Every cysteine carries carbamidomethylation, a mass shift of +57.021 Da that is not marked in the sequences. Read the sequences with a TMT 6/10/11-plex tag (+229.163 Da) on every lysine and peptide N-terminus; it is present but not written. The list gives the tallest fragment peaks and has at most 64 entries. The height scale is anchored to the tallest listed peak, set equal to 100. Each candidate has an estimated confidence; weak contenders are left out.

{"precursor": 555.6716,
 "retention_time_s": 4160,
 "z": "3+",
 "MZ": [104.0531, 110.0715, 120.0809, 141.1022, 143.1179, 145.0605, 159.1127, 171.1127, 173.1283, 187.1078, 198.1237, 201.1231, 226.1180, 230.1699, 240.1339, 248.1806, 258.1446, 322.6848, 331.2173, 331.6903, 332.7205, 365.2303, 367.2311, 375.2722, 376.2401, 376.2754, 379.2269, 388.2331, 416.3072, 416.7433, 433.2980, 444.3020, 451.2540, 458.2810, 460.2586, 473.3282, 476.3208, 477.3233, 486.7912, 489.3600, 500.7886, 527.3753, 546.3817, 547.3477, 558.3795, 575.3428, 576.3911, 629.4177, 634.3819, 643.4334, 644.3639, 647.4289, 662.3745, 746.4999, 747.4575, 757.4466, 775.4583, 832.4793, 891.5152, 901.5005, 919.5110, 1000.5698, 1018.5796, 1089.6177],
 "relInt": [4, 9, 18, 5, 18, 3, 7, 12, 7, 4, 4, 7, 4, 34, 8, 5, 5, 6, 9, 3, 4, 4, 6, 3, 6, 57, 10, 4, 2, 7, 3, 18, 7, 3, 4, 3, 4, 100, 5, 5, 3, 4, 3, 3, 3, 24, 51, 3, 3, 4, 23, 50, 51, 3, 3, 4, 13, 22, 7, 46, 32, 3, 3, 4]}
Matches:
#1 TLMSLGSVAVTK (firm)
Chemical formula: C68[13C]8H135N15[15N]2O21S
Monoisotopic mass: 1663.9948 Da
Explained intensity: 81%
Organism: Oreochromis niloticus
Observed mass: 1663.993 Da
Explained peaks: 477.3233 y_2 | 376.2754 y_1 | 662.3745 b_4 | 576.3911 y_3 | 647.4289 y_4 | 901.5005 b_7-H2O | 230.1699 intact tag | 919.5110 b_7 | 575.3428 b_3 | 644.3639 b_4-H2O | 832.4793 b_6 | 143.1179 internal LG-CO | 444.3020 b_2 | 775.4583 b_5 | 171.1127 internal LG | 331.2173 b_1 | 240.1339 internal SLG-H2O | 891.5152 a_7 | 159.1127 internal SV-CO | 173.1283 internal SL-CO | 201.1231 internal SL | 258.1446 internal SLG | 104.0531 imm. M | 757.4466 b_5-H2O | 187.1078 internal SV | 1089.6177 b_9 | 145.0605 internal GS | 1018.5796 b_8 | 1000.5698 b_8-H2O | 634.3819 a_4 | 629.4177 y_4-H2O | 547.3477 a_3 | 746.4999 y_5 | 558.3795 y_3-H2O | 416.3072 a_2

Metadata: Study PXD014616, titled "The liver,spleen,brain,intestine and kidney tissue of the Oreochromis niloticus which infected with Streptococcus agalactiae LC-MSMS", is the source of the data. Sample species: Oreochromis niloticus niloticus. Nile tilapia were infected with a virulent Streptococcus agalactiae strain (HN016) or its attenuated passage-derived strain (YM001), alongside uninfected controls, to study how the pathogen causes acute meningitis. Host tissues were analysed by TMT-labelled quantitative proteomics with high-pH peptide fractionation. Sample conditions: fraction: 10. Proteolysis was carried out with trypsin. MS/MS on Q Exactive, fragmentation by HCD.